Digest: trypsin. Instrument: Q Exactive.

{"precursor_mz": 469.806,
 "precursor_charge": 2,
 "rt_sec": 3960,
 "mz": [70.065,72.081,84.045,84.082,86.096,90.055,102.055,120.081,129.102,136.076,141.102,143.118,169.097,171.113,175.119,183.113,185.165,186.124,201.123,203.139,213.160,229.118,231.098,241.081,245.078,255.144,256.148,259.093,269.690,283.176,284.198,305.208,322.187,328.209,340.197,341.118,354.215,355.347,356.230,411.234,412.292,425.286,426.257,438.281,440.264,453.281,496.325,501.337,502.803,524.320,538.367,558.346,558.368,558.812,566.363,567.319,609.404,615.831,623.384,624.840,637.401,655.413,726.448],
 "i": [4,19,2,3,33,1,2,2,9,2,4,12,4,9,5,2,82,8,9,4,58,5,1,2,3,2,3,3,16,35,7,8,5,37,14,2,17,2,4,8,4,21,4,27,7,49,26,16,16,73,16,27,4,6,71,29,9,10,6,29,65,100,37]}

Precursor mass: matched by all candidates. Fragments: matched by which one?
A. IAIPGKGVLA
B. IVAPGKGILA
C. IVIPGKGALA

B = IVAPGKGILA.

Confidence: 99%
Assignments: 70.065 is imm. P, 72.081 is imm. V, 84.082 is imm. K-NH3, 86.096 is imm. L/I, 90.055 is y1, 141.102 is internal-AP-CO, 143.118 is internal-VA-CO, 169.097 is internal-AP, 171.113 is internal-VA, 185.165 is a2, 186.124 is internal-GK, 203.139 is y2, 213.160 is b2, 283.176 is internal-PGK, 284.198 is b3, 328.209 is y7++, 340.197 is internal-PGKG, 354.215 is internal-APGK, 356.230 is internal-GKGI, 412.292 is internal-KGIL, 425.286 is b9++, 453.281 is internal-PGKGI, 501.337 is y5, 538.367 is a6, 558.368 is y6, 566.363 is b6, 623.384 is b7, 655.413 is y7, 726.448 is y8